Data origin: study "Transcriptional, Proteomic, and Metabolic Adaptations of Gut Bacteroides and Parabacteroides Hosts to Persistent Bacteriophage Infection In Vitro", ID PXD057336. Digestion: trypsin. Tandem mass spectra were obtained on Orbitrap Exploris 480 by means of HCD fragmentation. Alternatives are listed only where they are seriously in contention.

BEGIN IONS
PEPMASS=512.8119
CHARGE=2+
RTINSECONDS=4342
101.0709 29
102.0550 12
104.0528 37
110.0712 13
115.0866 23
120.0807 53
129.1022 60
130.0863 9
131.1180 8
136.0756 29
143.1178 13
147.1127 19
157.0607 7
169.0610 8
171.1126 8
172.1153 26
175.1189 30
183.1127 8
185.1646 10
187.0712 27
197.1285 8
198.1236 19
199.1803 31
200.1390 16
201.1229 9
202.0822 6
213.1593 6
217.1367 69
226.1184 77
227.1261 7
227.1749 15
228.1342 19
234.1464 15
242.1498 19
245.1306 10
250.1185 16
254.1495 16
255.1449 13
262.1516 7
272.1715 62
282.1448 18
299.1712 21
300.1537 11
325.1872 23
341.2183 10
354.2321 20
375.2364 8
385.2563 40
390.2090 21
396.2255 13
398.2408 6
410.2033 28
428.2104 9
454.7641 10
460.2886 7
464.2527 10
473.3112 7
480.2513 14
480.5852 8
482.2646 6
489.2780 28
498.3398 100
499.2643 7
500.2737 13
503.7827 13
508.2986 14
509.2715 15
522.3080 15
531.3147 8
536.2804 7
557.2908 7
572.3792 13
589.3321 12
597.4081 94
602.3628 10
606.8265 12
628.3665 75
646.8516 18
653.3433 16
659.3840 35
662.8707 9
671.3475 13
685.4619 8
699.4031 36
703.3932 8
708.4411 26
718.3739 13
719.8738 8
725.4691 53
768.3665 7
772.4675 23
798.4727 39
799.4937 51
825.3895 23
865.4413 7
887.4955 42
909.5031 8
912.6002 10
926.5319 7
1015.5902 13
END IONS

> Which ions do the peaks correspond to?
175.12 y1
272.17 y2
385.26 y3
498.34 y4
597.41 y5
725.47 y6
187.07 b2
300.15 b3
428.21 b4
255.14 y2-NH3
708.44 y6-NH3
169.06 b2-H2O
282.14 b3-H2O
410.20 b4-H2O
509.27 b5-H2O
102.06 a1
299.17 int GLQ
341.22 int LQV
398.24 int GLQV
101.07 immonium Q

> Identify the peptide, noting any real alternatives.
- EGLQVIIPR: 99%
Looks chimeric with: MINYKDLGLVNTR, charge 3, m/z 512.95; its peaks: b2 245.13, y3 390.21, y4 489.28, y5 602.36, y6 659.38, y7 772.47, y8 887.50, y9 1015.59